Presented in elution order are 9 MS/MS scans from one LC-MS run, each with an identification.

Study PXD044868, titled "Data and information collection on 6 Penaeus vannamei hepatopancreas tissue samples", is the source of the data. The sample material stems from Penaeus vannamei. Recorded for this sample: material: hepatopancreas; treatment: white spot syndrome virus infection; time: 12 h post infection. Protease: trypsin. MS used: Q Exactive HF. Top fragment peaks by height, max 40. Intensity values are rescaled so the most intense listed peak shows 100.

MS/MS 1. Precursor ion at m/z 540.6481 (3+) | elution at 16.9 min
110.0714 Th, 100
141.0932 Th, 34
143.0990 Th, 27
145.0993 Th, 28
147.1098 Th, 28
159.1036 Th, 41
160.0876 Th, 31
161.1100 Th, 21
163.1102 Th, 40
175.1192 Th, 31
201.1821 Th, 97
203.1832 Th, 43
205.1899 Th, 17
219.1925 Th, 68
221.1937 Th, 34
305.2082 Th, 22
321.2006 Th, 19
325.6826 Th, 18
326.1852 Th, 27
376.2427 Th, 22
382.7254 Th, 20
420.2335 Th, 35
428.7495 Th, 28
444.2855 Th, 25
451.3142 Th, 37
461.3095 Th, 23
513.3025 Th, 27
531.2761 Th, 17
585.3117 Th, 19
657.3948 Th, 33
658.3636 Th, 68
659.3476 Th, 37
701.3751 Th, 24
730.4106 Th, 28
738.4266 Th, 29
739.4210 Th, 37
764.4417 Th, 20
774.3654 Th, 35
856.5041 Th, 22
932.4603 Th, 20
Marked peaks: y1 +K(itraq8) 451.31; y4 +PSE 764.44; y4^2+ 382.73; b1 +(itraq8)-R 461.31; b5^2+ 428.75; b8^2+ +PSE 585.31; y3-NH3^2+ 325.68; b5-NH3^2+ 420.23
Best hit: (itraq8)-RPPSNPSEK(itraq8), 0.90
Modified residues: an iTRAQ 8-plex tag on the N-terminus and an iTRAQ 8-plex tag on K9
Error: -1.7 ppm
Matched intensity: 15%
Measured neutral mass: 1618.922 Da
Order not shown by the fragments: P2-N5, P6-E8

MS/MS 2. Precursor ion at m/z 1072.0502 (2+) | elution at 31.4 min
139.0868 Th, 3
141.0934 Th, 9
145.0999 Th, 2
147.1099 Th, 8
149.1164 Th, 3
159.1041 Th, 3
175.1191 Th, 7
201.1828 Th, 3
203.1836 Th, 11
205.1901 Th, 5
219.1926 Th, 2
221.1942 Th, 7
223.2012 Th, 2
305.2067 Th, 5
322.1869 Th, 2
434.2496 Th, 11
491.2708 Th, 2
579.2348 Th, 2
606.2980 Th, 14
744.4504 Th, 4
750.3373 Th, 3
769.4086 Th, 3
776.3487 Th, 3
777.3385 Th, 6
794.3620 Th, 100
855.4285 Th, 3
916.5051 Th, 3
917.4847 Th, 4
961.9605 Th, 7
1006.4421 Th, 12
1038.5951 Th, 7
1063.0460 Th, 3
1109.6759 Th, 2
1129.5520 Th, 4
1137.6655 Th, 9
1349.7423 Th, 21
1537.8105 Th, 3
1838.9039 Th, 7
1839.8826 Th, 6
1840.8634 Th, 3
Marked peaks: y1 +R 175.12; y2 +F 322.19; y6 794.36; y8 +PD 1006.44; y10 +K(itraq8)V 1537.81; y10^2+ 769.41; y12^2+ +GD 855.43; b1 +(itraq8)-E 434.25; b2 +G 491.27; b3 +D 606.30; b4 +K(itraq8) 1038.60; b5 +V 1137.67; b7 +PD 1349.74; y4-NH3 579.23; y6-H2O 776.35; y6-NH3 777.34; a5 1109.68; p-H2O^2+ 1063.05; DK(itraq8)VP internal 744.45
Best hit: (itraq8)-EGDK(itraq8)VPDPTNC(cam)FR, 0.99
Modified residues: an iTRAQ 8-plex tag on the N-terminus, an iTRAQ 8-plex tag on K4 and carbamidomethylation on C11
Error: -6.1 ppm
Matched intensity: 68%
Measured neutral mass: 2142.086 Da
Order not shown by the fragments: P6-D7, P8-C11

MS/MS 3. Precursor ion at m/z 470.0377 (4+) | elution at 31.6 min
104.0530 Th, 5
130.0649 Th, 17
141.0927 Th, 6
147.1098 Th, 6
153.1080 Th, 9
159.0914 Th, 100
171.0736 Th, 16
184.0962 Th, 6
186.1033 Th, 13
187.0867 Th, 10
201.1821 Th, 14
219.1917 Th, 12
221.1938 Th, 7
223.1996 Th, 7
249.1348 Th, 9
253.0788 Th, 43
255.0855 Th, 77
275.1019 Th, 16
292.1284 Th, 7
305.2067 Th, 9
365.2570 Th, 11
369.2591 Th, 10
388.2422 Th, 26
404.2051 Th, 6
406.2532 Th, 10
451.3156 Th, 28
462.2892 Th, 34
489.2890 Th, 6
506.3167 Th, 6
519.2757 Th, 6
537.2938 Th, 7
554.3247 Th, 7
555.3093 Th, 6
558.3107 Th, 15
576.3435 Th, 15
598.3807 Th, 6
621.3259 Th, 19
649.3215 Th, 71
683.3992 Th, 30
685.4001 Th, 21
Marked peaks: y1 +K(itraq8) 451.32; y2 +F 598.38; b1^2+ +(itraq8)-K(itraq8) 369.26; b3^2+ +AD 462.29; b5^2+ +ID 576.34
Best hit: (itraq8)-K(itraq8)ADIDQFK(itraq8), 0.90
Modified residues: an iTRAQ 8-plex tag on the N-terminus, an iTRAQ 8-plex tag on K1 and an iTRAQ 8-plex tag on K8
Error: +1.6 ppm
Matched intensity: 13%
Measured neutral mass: 1876.122 Da
Order not shown by the fragments: A2-D3, I4-D5

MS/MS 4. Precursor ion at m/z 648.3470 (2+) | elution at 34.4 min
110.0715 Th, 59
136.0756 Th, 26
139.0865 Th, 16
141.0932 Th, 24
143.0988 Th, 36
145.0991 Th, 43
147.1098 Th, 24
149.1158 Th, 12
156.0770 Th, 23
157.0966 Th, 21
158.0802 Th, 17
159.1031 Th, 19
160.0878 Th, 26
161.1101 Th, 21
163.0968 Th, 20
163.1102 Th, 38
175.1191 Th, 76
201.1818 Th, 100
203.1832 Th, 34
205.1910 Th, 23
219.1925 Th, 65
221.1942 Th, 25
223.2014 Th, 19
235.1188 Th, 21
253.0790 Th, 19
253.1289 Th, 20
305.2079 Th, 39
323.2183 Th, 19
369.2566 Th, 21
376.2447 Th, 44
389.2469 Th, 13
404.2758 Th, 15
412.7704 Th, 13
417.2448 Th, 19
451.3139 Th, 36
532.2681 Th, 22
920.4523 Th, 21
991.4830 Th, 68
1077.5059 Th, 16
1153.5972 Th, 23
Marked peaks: y1 +R 175.12; y3 +TI 389.25; y8 920.45; b1 +(itraq8)-A 376.24
Best hit: (itraq8)-AAEMAETIR, 0.90
Modified residues: an iTRAQ 8-plex tag on the N-terminus
Error: -4.9 ppm
Matched intensity: 13%
Measured neutral mass: 1294.679 Da
Order not shown by the fragments: A2-E6, T7-I8

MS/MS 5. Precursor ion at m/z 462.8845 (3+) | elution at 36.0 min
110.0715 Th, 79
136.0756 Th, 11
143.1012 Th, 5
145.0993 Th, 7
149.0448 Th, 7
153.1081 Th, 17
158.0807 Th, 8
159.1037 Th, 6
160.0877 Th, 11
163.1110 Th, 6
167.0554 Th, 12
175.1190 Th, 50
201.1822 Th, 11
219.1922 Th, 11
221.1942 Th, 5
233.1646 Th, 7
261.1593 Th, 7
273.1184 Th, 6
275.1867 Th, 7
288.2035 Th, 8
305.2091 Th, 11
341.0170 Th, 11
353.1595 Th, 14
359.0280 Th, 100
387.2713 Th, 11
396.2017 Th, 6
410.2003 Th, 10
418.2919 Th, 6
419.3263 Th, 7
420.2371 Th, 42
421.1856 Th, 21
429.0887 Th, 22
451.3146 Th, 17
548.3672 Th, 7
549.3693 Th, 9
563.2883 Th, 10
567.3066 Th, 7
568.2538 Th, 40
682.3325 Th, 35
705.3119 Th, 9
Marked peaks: y1 +R 175.12; y3 +MD 421.19; y4 +F 568.25; y5 +H 705.31; y5^2+ 353.16; b1 +(itraq8)-D 420.24; b2 +F 567.31; b3 +D 682.33; b4^2+ +H 410.20; y2-NH3 273.12; imm. H 110.07; cleaved tag 305.21
Best hit: (itraq8)-DFDHFMDR, 0.99
Modified residues: an iTRAQ 8-plex tag on the N-terminus
Error: -1.7 ppm
Matched intensity: 48%
Measured neutral mass: 1385.632 Da
Order not shown by the fragments: M6-D7

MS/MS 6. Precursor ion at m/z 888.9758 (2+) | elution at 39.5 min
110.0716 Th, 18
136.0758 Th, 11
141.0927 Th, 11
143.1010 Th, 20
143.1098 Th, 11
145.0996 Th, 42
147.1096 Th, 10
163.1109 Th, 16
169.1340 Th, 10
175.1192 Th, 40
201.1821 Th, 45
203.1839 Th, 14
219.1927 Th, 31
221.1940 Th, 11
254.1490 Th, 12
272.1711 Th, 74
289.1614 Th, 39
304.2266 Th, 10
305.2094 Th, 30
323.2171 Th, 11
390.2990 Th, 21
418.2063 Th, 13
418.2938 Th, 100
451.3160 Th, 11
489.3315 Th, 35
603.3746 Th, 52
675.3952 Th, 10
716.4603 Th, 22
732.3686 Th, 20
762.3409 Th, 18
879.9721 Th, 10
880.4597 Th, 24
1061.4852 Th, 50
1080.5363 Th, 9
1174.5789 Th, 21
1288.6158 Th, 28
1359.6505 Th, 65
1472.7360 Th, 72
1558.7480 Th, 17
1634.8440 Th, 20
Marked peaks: y1 +R 175.12; y2 +N 289.16; y3 +E 418.21; y6 +NTE 762.34; y9 +GLE 1061.49; y10 +I 1174.58; y11 +N 1288.62; y12 +A 1359.65; b1 +(itraq8)-L 418.29; b2 +A 489.33; b3 +N 603.37; b4 +I 716.46; a1 390.30; p-H2O^2+ 879.97; p-NH3^2+ 880.46
Best hit: (itraq8)-LANIGLENTEENR, 0.99
Modified residues: an iTRAQ 8-plex tag on the N-terminus
Error: +2.8 ppm
Matched intensity: 50%
Measured neutral mass: 1775.937 Da
Order not shown by the fragments: G5-E7, N8-E10

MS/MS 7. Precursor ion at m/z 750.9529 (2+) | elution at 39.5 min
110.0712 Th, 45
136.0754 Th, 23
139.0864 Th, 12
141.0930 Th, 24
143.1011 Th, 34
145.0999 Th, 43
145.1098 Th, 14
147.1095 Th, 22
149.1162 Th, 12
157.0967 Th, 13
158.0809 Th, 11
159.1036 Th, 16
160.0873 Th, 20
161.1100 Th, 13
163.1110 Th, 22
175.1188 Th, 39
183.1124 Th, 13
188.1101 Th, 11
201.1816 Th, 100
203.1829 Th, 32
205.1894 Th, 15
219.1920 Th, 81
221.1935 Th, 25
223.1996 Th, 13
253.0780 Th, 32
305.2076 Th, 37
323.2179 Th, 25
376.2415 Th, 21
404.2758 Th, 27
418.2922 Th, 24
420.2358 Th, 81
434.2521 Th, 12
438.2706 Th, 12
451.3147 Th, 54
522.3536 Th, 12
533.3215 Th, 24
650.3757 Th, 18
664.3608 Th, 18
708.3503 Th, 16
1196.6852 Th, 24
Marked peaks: y1 +K(itraq8) 451.31; y2 +A 522.35; b1 +(itraq8)-D 420.24; b2 +I 533.32; b3 +M 664.36
Best hit: (itraq8)-DIMTTLAK(itraq8), 0.99
Modified residues: an iTRAQ 8-plex tag on the N-terminus and an iTRAQ 8-plex tag on K8
Error: +4.6 ppm
Matched intensity: 17%
Measured neutral mass: 1499.891 Da
Order not shown by the fragments: T4-L6

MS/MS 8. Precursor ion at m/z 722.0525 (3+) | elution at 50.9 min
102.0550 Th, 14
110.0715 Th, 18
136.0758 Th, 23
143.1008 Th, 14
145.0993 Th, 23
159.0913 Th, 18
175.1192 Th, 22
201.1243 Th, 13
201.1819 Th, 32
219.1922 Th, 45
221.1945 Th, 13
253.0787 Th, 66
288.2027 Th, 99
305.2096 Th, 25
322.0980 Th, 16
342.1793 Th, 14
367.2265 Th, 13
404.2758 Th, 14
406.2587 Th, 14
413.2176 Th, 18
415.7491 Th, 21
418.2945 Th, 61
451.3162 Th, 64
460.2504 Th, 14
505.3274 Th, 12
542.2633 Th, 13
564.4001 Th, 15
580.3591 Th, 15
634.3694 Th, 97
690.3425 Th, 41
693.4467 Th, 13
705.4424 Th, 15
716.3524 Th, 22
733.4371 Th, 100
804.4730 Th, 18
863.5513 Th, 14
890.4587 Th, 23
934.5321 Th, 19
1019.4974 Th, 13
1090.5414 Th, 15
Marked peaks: y1 +R 175.12; y2 +I 288.20; y4 +GD 460.25; y6 +TE 690.34; y8 +SI 890.46; y9 +E 1019.50; y10 +A 1090.54; y13^2+ +PPF 716.35; b1 +(itraq8)-T 406.26; b2 +V 505.33; b3 +E 634.37; b4 +V 733.44; a4 705.44; SI internal 201.12; PPF internal 342.18; PPFA internal 413.22; PPFAE internal 542.26; imm. E 102.06; cleaved tag 305.21
Best hit: (itraq8)-TVEVPPFAESITEGDIR, 0.99
Modified residues: an iTRAQ 8-plex tag on the N-terminus
Error: -0.4 ppm
Matched intensity: 52%
Measured neutral mass: 2163.136 Da
Order not shown by the fragments: P5-F7, S10-I11, T12-E13, G14-D15

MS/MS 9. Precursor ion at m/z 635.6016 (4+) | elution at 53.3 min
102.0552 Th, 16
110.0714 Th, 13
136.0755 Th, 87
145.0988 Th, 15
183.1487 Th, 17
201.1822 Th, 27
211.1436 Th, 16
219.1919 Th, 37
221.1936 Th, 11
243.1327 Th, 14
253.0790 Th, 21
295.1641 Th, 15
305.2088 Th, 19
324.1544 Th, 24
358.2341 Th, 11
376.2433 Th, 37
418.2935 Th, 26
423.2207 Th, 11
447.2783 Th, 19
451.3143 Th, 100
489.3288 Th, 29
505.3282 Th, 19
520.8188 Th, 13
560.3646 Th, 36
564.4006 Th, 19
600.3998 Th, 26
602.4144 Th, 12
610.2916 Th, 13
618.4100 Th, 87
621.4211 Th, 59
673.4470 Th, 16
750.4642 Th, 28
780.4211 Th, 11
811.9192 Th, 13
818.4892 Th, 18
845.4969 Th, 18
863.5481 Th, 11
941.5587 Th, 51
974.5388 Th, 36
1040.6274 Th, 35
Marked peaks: y14^2+ 811.92; b1 +(itraq8)-A 376.24; b2 +I 489.33; b3 +L 602.41; b5 +SE 818.49; imm. E 102.06; imm. H 110.07; cleaved tag 305.21
Best hit: (itraq8)-AILSEVPLIDGHNDLVM(ox)NIR, 0.90
Modified residues: an iTRAQ 8-plex tag on the N-terminus and oxidation on M17
Error: -0.4 ppm
Matched intensity: 14%
Measured neutral mass: 2538.377 Da
Order not shown by the fragments: S4-E5, P7-R20
Probable second peptide in the scan: (itraq8)-LSLPPEVLEGIK(itraq8)/3 at m/z 635.06, with y1 451.31; b2 505.33; y2 564.40; b3 618.41; y3 621.42; y4 750.46; y5 863.55; b6 941.56; b7 1040.63